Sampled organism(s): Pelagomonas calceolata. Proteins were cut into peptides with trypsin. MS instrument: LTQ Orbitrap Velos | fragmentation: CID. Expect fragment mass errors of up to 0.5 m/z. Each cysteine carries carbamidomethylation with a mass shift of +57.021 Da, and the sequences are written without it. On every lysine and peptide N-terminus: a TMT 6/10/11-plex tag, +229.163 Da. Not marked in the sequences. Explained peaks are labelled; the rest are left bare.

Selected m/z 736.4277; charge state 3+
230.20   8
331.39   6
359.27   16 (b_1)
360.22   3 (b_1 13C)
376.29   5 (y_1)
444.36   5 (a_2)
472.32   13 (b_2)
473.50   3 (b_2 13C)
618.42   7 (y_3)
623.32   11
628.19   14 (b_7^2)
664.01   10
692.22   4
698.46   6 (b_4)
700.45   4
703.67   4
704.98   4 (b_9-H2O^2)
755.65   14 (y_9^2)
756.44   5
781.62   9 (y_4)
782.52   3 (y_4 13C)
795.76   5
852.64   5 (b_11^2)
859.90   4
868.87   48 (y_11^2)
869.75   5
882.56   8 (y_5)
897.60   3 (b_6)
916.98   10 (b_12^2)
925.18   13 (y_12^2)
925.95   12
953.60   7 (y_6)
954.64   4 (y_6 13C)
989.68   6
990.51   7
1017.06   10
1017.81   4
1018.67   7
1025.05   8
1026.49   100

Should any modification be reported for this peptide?
Negative.

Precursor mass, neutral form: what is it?
2206.261 Da = 3 × (m/z − 1.00728).

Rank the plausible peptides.
ELPEAQKATYNQK (confidence 99%)